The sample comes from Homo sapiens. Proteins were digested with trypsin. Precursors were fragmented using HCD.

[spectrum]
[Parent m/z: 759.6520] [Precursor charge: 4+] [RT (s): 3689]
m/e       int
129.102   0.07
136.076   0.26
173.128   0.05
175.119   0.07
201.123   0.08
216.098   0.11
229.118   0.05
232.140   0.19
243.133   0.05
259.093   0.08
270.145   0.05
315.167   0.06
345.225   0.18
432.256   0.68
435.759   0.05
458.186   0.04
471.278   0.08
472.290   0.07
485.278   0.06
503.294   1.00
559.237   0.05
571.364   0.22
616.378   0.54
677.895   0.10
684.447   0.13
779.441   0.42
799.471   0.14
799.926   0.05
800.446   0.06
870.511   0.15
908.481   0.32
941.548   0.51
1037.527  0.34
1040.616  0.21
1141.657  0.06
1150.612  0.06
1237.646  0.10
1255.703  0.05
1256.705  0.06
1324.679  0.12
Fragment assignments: 175.119 y1 +R | 232.140 y2 +G | 345.225 y3 +L | 432.256 y4 +S | 503.294 y5 +A | 616.378 y6 +L | 779.441 y7 +Y | 908.481 y8 +E | 1037.527 y9 +E | 1150.612 y10 +L | 1237.646 y11 +S | 1324.679 y12 +S | 571.364 b5 | 684.447 b6 +I | 799.471 b7 +D | 870.511 b8 +A | 435.759 b8++ | 941.548 b9 +A | 471.278 b9++ | 1040.616 b10 +V | 1141.657 b11 +T | 1255.703 b12 +N | 677.895 b13++ +V | 799.926 b15++ +ED | 485.278 y5-H2O | 173.128 internal VT-CO | 201.123 internal VT | 216.098 internal TN | 229.118 internal ID | 243.133 internal LE | 259.093 internal EE | 315.167 internal VTN | 458.186 internal NVED | 136.076 immonium Y | 1256.705 b12 13C
Peptide call: KVMLVIDAAVTNVEDLSSLEEYLASLGR
Confidence: 0.99
Alternative assignments: n/a
PTMs: none | Theoretical neutral mass: 3034.5897 Da | Share of listed intensity explained: 96% | Protein match: Neuroglobin (NGB, Q9NPG2) | Position in protein: 67-94 | Measured neutral mass: 3034.579 Da | Order not shown by the fragments: K1-V5, E14-D15